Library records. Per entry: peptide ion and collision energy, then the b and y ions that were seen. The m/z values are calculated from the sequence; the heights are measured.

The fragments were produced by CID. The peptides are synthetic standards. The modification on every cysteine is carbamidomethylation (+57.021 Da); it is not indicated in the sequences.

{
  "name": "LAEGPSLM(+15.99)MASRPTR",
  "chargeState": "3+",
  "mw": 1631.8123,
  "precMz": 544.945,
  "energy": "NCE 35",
  "mz_values": [175.119, 185.128, 187.113, 265.164, 276.167, 308.680, 314.171, 344.198, 371.193, 373.219, 409.719, 468.245, 483.236, 529.320, 539.778, 555.277, 583.294, 616.353, 630.807, 631.821, 660.332, 668.361, 679.334, 687.390, 724.853, 729.858, 760.371, 815.397, 818.430, 965.466, 1078.550, 1104.506],
  "intensity_values": [3, 77, 7, 2, 2, 4, 38, 7, 31, 4, 6, 1, 126, 3, 14, 4, 7, 13, 5, 291, 453, 7, 4, 9, 999, 7, 164, 3, 1, 3, 1, 1],
  "label": ["y1", "b2", "y3^2", "y4^2", "y2", "y5^2", "b3", "y6^2", "b4", "y3", "y7^2", "b5", "y8^2", "y4", "y9^2", "b6", "y10^2", "y5", "b12^2", "y11^2", "y12^2", "b7", "b13^2", "y6", "y13^2", "b14^2", "y14^2", "b8", "y7", "y8", "y9", "b11"]
}

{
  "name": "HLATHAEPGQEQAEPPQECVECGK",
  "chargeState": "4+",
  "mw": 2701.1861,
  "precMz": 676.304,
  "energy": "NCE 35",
  "mz_values": [204.134, 211.115, 212.121, 247.107, 251.150, 254.129, 280.651, 305.487, 316.169, 322.187, 348.174, 364.165, 376.657, 391.188, 423.235, 429.217, 433.874, 441.178, 457.553, 457.728, 493.208, 500.567, 505.208, 521.757, 532.918, 553.734, 560.294, 565.269, 586.278, 592.276, 602.260, 607.955, 631.331, 650.307, 650.970, 666.782, 685.826, 702.300, 704.313, 737.336, 750.347, 752.307, 760.374, 760.660, 766.329, 780.350, 794.343, 798.874, 818.022, 830.851, 833.694, 847.400, 852.701, 855.716, 881.349, 911.429, 914.448, 923.391, 975.951, 1009.408, 1036.438, 1042.506, 1071.957, 1105.500, 1106.460, 1140.486, 1171.549, 1191.010, 1203.513, 1332.556, 1403.593, 1499.687],
  "intensity_values": [1, 2, 1, 1, 6, 7, 1, 2, 3, 2, 1, 16, 6, 19, 7, 4, 34, 8, 120, 120, 29, 107, 6, 41, 14, 18, 10, 9, 49, 9, 998, 7, 18, 116, 24, 231, 60, 11, 4, 21, 999, 23, 35, 35, 7, 14, 2, 17, 2, 2, 10, 3, 11, 8, 22, 11, 6, 4, 4, 3, 4, 7, 1, 1, 19, 2, 2, 1, 118, 7, 1, 1],
  "label": ["y2", "b6^3", "b4^2", "y4^2", "b2", "b7^3", "b5^2", "b9^3", "b6^2", "b3", "b10^3", "y3", "y6^2", "b11^3", "b4", "b8^2", "b12^3", "y7^2", "b13^3", "b9^2", "y4", "b14^3", "y8^2", "b10^2", "b15^3", "y9^2", "b5", "b16^3", "b11^2", "y5", "y10^2", "b17^3", "b6", "b12^2", "b18^3", "y11^2", "b13^2", "y12^2", "b19^3", "b20^3", "b14^2", "y6", "b7", "y20^3", "y13^2", "b21^3", "y21^3", "b15^2", "y22^3", "y14^2", "b22^3", "b16^2", "b23^3", "y23^3", "y7", "b17^2", "b9", "y16^2", "b18^2", "y8", "y18^2", "b10", "y19^2", "b20^2", "y9", "y20^2", "b11", "y21^2", "y10", "y11", "y12", "b14"]
}

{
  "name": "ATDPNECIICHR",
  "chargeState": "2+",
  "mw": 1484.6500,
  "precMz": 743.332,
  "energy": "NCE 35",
  "mz_values": [288.119, 312.178, 385.172, 472.209, 494.229, 499.215, 551.250, 585.293, 599.776, 628.257, 656.276, 657.290, 698.377, 707.814, 788.288, 858.407, 901.372, 987.450, 1014.456, 1101.493, 1174.487, 1198.546, 1311.546, 1313.573],
  "intensity_values": [1, 29, 4, 155, 10, 9, 20, 105, 999, 46, 13, 152, 63, 36, 14, 110, 33, 44, 38, 12, 12, 31, 21, 9],
  "label": ["b3", "y2", "b4", "y3", "y7^2", "b5", "y8^2", "y4", "y9^2", "b6", "b11^2", "y10^2", "y5", "y11^2", "b7", "y6", "b8", "y7", "b9", "y8", "b10", "y9", "b11", "y10"]
}

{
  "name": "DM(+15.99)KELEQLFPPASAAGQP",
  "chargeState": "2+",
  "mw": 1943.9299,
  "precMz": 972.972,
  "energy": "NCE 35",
  "mz_values": [301.151, 372.188, 391.165, 443.225, 520.207, 530.257, 575.776, 601.294, 624.302, 633.291, 672.829, 698.347, 708.347, 751.863, 762.334, 787.382, 795.400, 822.901, 841.941, 851.411, 890.392, 915.441, 915.459, 942.468, 1003.477, 1055.552, 1150.545, 1183.611, 1247.598, 1312.653, 1344.650, 1415.688, 1425.737, 1502.720, 1554.780, 1573.757, 1644.794, 1682.875, 1701.815, 1829.874, 1829.910],
  "intensity_values": [1, 3, 1, 2, 5, 11, 1, 2, 1, 12, 1, 25, 2, 1, 35, 4, 999, 11, 29, 10, 25, 514, 514, 118, 96, 16, 873, 33, 23, 13, 1, 50, 4, 8, 2, 11, 15, 1, 8, 1, 1],
  "label": ["y3", "y4", "b3", "y5", "b4", "y6", "b9^2", "y7", "b10^2", "b5", "b11^2", "y8", "b12^2", "b13^2", "b6", "b14^2", "y9", "b15^2", "y16^2", "b16^2", "b7", "b17^2", "y17^2", "y10", "b8", "y11", "b9", "y12", "b10", "y13", "b11", "b12", "y14", "b13", "y15", "b14", "b15", "y16", "b16", "b17", "y17"]
}

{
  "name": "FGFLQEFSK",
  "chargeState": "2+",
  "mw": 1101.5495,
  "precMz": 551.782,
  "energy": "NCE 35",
  "mz_values": [205.097, 234.145, 352.166, 376.203, 381.213, 449.737, 465.250, 478.248, 510.256, 593.308, 638.314, 722.351, 751.398, 869.419, 898.467, 955.488, 956.451],
  "intensity_values": [217, 57, 593, 22, 121, 611, 206, 111, 420, 153, 943, 116, 999, 48, 549, 401, 171],
  "label": ["b2", "y2", "b3", "y6^2", "y3", "y7^2", "b4", "y8^2", "y4", "b5", "y5", "b6", "y6", "b7", "y7", "y8", "b8"]
}

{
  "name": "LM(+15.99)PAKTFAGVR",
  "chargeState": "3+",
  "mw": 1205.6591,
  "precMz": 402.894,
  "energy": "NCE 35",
  "mz_values": [166.108, 175.119, 201.627, 261.127, 274.187, 275.161, 279.159, 325.685, 329.683, 331.209, 358.180, 389.732, 402.246, 425.251, 429.217, 438.736, 467.247, 473.777, 516.781, 547.295, 549.314, 557.312, 650.362, 658.359, 778.457, 805.428, 849.494],
  "intensity_values": [1, 5, 4, 98, 2, 4, 2, 7, 2, 11, 1, 10, 1, 7, 4, 6, 1, 999, 2, 21, 7, 7, 6, 2, 3, 1, 1],
  "label": ["y3^2", "y1", "y4^2", "b2", "y2", "y5^2", "b5^2", "y6^2", "b6^2", "y3", "b3", "y7^2", "y4", "y8^2", "b4", "b8^2", "b9^2", "y9^2", "b10^2", "y10^2", "y5", "b5", "y6", "b6", "y7", "b7", "y8"]
}

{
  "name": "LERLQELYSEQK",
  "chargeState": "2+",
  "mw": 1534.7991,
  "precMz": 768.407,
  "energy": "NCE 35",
  "mz_values": [243.134, 275.171, 384.200, 385.214, 399.235, 404.214, 441.756, 491.246, 512.319, 523.287, 566.803, 569.293, 640.378, 647.344, 654.309, 695.354, 711.865, 769.420, 882.504, 896.436, 1024.495, 1045.568, 1132.600, 1137.579, 1261.642, 1293.680, 1389.701, 1422.722],
  "intensity_values": [11, 150, 1, 5, 99, 30, 3, 359, 59, 24, 30, 5, 283, 400, 327, 23, 32, 2, 571, 120, 48, 942, 269, 119, 999, 11, 357, 1],
  "label": ["b2", "y2", "y6^2", "b6^2", "b3", "y3", "b7^2", "y4", "b4", "b8^2", "b9^2", "y9^2", "b5", "y10^2", "y5", "b11^2", "y11^2", "b6", "b7", "y7", "y8", "b8", "b9", "y9", "b10", "y10", "b11", "y11"]
}

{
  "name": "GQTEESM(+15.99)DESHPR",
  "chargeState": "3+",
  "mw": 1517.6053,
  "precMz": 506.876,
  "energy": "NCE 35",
  "mz_values": [175.119, 186.087, 205.119, 248.635, 272.172, 287.135, 313.156, 370.670, 409.231, 416.178, 444.187, 545.220, 552.225, 616.746, 624.228, 625.305, 632.252, 667.270, 672.754, 731.299, 740.332, 779.288, 887.368, 894.315, 974.400, 1023.357, 1103.442, 1110.389],
  "intensity_values": [2, 83, 2, 13, 33, 30, 17, 9, 8, 13, 14, 8, 147, 486, 2, 6, 2, 999, 1, 1, 6, 1, 1, 1, 1, 1, 1, 1],
  "label": ["y1", "b2", "y3^2", "y4^2", "y2", "b3", "y5^2", "y6^2", "y3", "b4", "y7^2", "b5", "y9^2", "y10^2", "b11^2", "y5", "b6", "y11^2", "b12^2", "y12^2", "y6", "b7", "y7", "b8", "y8", "b9", "y9", "b10"]
}

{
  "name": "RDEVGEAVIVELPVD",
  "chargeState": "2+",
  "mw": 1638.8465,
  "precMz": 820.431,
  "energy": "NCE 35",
  "mz_values": [233.113, 272.135, 330.166, 379.177, 401.178, 428.712, 443.250, 485.254, 500.246, 534.788, 557.268, 572.293, 599.309, 655.851, 671.361, 686.310, 704.378, 753.912, 757.348, 784.445, 856.416, 883.513, 954.551, 969.500, 1068.568, 1083.593, 1140.615, 1197.611, 1239.683, 1310.695, 1368.726, 1407.748, 1506.816],
  "intensity_values": [1, 2, 527, 2, 5, 8, 163, 33, 19, 55, 9, 95, 216, 174, 246, 62, 98, 142, 69, 206, 314, 24, 23, 422, 439, 6, 17, 301, 2, 999, 1, 1, 1],
  "label": ["y2", "b2", "y3", "b7^2", "b3", "b8^2", "y4", "b9^2", "b4", "b10^2", "b5", "y5", "b11^2", "b12^2", "y6", "b6", "b13^2", "b14^2", "b7", "y7", "b8", "y8", "y9", "b9", "b10", "y10", "y11", "b11", "y12", "b12", "y13", "b13", "b14"]
}

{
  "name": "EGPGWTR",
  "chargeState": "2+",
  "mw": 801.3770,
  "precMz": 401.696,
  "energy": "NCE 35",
  "mz_values": [175.119, 187.071, 260.137, 276.167, 284.124, 308.664, 337.174, 341.146, 462.246, 519.267, 527.225, 616.320, 628.273, 673.342],
  "intensity_values": [35, 5, 1, 999, 3, 266, 11, 59, 85, 25, 8, 17, 4, 1],
  "label": ["y1", "b2", "y4^2", "y2", "b3", "y5^2", "y6^2", "b4", "y3", "y4", "b5", "y5", "b6", "y6"]
}

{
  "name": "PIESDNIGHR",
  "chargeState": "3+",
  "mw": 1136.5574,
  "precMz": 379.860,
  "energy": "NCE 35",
  "mz_values": [156.593, 175.119, 185.103, 211.144, 241.645, 298.667, 312.178, 340.187, 369.199, 399.696, 464.218, 482.230, 482.283, 520.760, 542.246, 596.326, 656.289, 711.353, 769.373, 798.385, 826.394],
  "intensity_values": [18, 87, 256, 101, 61, 168, 113, 292, 999, 65, 327, 122, 122, 164, 133, 15, 346, 2, 16, 7, 1],
  "label": ["y2^2", "y1", "y3^2", "b2", "y4^2", "y5^2", "y2", "b3", "y3", "y7^2", "y8^2", "b9^2", "y4", "y9^2", "b5", "y5", "b6", "y6", "b7", "y7", "b8"]
}

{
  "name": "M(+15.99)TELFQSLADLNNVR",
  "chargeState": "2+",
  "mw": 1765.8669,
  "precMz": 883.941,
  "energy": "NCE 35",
  "mz_values": [249.090, 274.187, 378.133, 388.230, 401.214, 491.217, 501.272, 502.273, 565.302, 615.357, 638.285, 695.378, 730.384, 759.899, 766.344, 801.421, 810.423, 853.376, 914.505, 966.460, 1001.537, 1037.497, 1129.596, 1152.524, 1265.608, 1276.664, 1379.651, 1389.749, 1493.694, 1518.791, 1592.762, 1619.839],
  "intensity_values": [13, 39, 95, 115, 5, 152, 7, 448, 7, 349, 157, 10, 821, 37, 200, 999, 15, 160, 342, 190, 790, 250, 538, 174, 211, 455, 83, 177, 68, 51, 110, 4],
  "label": ["b2", "y2", "b3", "y3", "y7^2", "b4", "y9^2", "y4", "y10^2", "y5", "b5", "y12^2", "y6", "y13^2", "b6", "y7", "y14^2", "b7", "y8", "b8", "y9", "b9", "y10", "b10", "b11", "y11", "b12", "y12", "b13", "y13", "b14", "y14"]
}